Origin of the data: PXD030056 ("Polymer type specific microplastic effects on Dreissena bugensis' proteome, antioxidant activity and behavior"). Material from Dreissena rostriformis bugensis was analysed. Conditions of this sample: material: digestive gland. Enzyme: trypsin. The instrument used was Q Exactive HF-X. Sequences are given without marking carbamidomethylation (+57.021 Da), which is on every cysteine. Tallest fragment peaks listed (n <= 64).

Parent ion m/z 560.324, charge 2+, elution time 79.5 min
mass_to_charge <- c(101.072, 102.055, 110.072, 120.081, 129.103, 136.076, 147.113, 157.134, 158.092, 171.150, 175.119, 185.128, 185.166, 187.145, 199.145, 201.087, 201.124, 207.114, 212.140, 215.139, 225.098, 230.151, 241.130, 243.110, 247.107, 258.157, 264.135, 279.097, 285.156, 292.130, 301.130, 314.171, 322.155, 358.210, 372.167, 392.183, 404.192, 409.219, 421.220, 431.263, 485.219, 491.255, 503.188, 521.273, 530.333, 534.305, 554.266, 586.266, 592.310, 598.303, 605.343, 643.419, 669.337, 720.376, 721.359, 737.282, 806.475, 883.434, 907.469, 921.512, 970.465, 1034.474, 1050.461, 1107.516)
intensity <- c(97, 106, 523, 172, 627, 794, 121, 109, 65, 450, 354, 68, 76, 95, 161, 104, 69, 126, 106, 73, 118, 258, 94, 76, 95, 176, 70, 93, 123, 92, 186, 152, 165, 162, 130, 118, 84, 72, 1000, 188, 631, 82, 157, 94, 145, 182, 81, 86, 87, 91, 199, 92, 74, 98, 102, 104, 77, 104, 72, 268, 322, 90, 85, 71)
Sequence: VVDYLVGQVK 99%
PTMs: none
Chemical formula: C52H86N12O15
Matched intensity: 31%
Backbone bonds with an ion: 6 of 9
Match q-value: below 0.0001
Source protein: Uroporphyrinogen decarboxylase (DPMN_083574, A0A9D4BB84)
Location: 233-242
Precursor neutral mass: 1118.633 Da
Peak identities: immonium Q (101.072); y1-H2O (129.103); immonium Y (136.076); y1 (147.113); a2 (171.150); b2 (199.145); internal-VGQ (285.156); b3 (314.171); internal-DYL (392.183); y4 (431.263); internal-VDYL (491.255); y5 (530.333); y6 (643.419); y7 (806.475); y8 (921.512)